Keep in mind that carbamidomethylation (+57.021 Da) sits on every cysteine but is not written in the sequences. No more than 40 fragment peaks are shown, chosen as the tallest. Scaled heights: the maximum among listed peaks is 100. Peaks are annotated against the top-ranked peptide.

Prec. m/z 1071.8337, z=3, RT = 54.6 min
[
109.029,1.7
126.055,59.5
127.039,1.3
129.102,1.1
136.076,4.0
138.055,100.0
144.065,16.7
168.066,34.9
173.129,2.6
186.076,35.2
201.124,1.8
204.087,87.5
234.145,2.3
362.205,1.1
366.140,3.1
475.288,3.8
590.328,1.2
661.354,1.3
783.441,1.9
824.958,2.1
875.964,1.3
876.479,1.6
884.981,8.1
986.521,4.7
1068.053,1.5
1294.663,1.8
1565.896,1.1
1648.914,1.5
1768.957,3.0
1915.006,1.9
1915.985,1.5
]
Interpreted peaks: 234.145 = y2 +SK; 362.205 = y3 +Q; 475.288 = y4 +L; 661.354 = y6 +AD; 129.102 = y1-18; 138.055 = HexNAc fragment oxonium; 144.065 = HexNAc fragment oxonium; 168.066 = HexNAc-2H2O oxonium; 186.076 = HexNAc-H2O oxonium; 204.087 = HexNAc oxonium; 366.140 = HexHexNAc oxonium; 590.328 = Y1^3+; 783.441 = Y0^2+; 884.981 = Y1^2+; 986.521 = Y2^2+; 1565.896 = Y0; 1768.957 = Y1; 1915.006 = Y1+Fuc; 173.129 = int. SI-28; 201.124 = int. SI
Shortlist: {"LHRLN[Glycan:HexNAc5Hex3Fuc1]ASIADLQSK": 0.90}
Elemental formula: C131H221N27O65 | Precursor error: -0.8 ppm | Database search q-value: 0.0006 | Measured neutral mass: 3212.479 Da | Residues the ladder does not order: L1-I8, A9-D10, S13-K14

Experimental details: The sample material stems from Mus musculus. Experimental condition: material: stomach. Enzymatic digestion was performed using trypsin. Acquisition instrument: LTQ Orbitrap Velos.